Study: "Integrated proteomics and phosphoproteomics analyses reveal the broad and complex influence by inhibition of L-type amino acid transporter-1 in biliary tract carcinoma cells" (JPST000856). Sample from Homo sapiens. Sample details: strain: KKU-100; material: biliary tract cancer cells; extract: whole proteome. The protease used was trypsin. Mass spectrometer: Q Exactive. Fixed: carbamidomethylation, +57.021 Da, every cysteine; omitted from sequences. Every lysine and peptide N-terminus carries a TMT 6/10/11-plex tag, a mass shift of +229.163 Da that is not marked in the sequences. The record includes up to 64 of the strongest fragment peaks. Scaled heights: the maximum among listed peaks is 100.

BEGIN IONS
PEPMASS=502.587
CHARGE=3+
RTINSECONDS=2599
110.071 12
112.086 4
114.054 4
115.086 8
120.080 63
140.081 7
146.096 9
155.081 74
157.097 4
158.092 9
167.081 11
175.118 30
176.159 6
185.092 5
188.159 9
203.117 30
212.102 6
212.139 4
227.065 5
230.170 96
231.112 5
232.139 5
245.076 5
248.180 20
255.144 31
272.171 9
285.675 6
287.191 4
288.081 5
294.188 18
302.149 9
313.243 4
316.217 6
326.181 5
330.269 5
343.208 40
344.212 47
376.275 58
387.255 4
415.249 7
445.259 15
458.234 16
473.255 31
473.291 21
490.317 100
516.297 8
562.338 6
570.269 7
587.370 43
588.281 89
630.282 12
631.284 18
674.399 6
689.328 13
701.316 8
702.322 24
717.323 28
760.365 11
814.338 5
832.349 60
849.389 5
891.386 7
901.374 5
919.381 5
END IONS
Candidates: {"NEDEDSPNK": 0.99}
Calculated mass: 1504.7411 Da; Intensity explained: 57%; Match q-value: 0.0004; Protein match: Large ribosomal subunit protein eL31 (RPL31, P62899); Species: Homo sapiens
Ions assigned: {"internal SP-CO": 157.097, "internal SP-H2O": 167.081, "internal SP": 185.092, "internal PN": 212.102, "internal ED-H2O": 227.065, "cleaved tag": 230.170, "internal ED": 245.076, "y3-NH3++": 285.675, "y3++": 294.188, "a1": 316.217, "b1": 344.212, "y1": 376.275, "a2": 445.259, "b2": 473.255, "y2-NH3": 473.291, "y2": 490.317, "b3-H2O": 570.269, "y3": 587.370, "b3": 588.281, "y4": 674.399, "a4": 689.328, "b4": 717.323, "b5-H2O": 814.338, "b5": 832.349, "a6": 891.386, "b6-H2O": 901.374, "b6": 919.381}